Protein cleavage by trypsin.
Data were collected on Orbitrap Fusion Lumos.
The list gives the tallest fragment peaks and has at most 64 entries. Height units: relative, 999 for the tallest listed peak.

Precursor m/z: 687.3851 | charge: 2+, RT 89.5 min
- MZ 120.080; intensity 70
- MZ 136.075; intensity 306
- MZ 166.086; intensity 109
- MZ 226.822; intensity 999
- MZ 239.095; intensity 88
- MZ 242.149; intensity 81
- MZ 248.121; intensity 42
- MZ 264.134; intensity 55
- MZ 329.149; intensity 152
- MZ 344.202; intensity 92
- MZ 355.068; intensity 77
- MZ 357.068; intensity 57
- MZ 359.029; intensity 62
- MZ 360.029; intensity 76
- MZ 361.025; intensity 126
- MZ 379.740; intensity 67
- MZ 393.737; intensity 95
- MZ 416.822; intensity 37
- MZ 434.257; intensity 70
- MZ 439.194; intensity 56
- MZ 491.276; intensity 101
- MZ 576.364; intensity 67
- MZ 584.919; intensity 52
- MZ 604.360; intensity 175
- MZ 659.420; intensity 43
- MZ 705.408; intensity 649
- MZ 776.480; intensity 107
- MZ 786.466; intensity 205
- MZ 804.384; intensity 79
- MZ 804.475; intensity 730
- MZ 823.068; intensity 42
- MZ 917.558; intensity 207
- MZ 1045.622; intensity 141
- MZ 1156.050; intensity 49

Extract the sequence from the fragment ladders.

Precursor neutral mass is 1372.756 Da (m/z 687.3851, charge state 2+).

Beginning at a proton (1.007), read the b ions from the N-terminus:
b1 434.257: +433.250 = E with the terminal +304.21
b2 491.276: +57.019 = G
b3 604.360: +113.084 = L/I
b4 705.408: +101.048 = T
b5 804.475: +99.067 = V
b6 917.558: +113.083 = L/I
b7 1045.622: +128.064 = Q
Remaining mass between the last b ion and MH+ - H2O: 310.13 = a gap that may be F + Y (this step gives no order)

What the steps support is [TMTpro]-EGLTVLQ{310.13}; they leave the rest open. Mass does not tell L from I, so L stands for either.

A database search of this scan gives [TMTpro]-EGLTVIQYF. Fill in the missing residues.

310.13 = YF (calculated 310.132)
Whole peptide: calculated 1372.756 Da, measured 1372.756.

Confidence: high, 99%
Ion assignments: imm(F) at 120.08 | imm(Y) at 136.08 | y1 at 166.09 | internal IQ at 242.15 | y2 at 329.15 | b1 at 434.26 | y3-H2O at 439.19 | b2 at 491.28 | a3 at 576.36 | b3 at 604.36 | b4 at 705.41 | a5 at 776.48 | b5-H2O at 786.47 | b5 at 804.48 | b6 at 917.56 | b7 at 1045.62